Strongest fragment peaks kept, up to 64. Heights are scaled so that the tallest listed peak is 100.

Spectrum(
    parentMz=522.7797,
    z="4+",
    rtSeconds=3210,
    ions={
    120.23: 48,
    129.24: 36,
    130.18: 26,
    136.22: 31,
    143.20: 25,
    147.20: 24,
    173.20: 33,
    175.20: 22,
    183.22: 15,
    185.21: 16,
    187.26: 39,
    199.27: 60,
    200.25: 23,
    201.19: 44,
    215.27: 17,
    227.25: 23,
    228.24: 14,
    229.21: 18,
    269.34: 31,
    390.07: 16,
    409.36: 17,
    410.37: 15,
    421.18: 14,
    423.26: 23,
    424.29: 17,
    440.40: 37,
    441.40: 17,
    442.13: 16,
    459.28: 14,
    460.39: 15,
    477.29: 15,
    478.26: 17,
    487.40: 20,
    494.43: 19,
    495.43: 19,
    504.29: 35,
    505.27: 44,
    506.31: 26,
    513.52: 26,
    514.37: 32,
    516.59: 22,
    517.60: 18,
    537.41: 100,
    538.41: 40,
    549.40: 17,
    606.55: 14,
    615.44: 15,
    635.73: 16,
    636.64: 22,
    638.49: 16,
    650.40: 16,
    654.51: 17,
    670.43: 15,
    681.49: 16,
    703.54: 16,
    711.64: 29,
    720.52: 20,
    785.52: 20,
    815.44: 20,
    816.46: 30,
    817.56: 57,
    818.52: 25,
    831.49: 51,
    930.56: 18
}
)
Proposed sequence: [+57.0215]-DNHLLGKFDLNNIPPAPR
Match confidence: about even, 60%
Alternative assignments: DNH[+57.0215]LLGKFDLNNIPPAPR (less likely, 25%)
Localization is not certain.
Annotation for the first candidate: 537.41 y(5)+ or b(4)+, 817.56 b(7)-H2O+, 120.23 imm F, 440.40 y(4)+, 173.20 b(1)+, 269.34 b(4)++ or y(5)++, 818.52 b(7)-H2O+ isotope, 175.20 y(1)+, 549.40 b(9)++, 650.40 b(5)+ or y(6)+

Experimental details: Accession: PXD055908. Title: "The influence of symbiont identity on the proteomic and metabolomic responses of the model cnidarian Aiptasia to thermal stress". The sample originates from Exaiptasia diaphana. Sample conditions: material: host tissue fraction (symbionts removed). The protein sample was treated with trypsin for digestion. Note that the data were acquired on Orbitrap Fusion Lumos with HCD fragmentation. The fragment scans are low resolution (about ±0.5 m/z).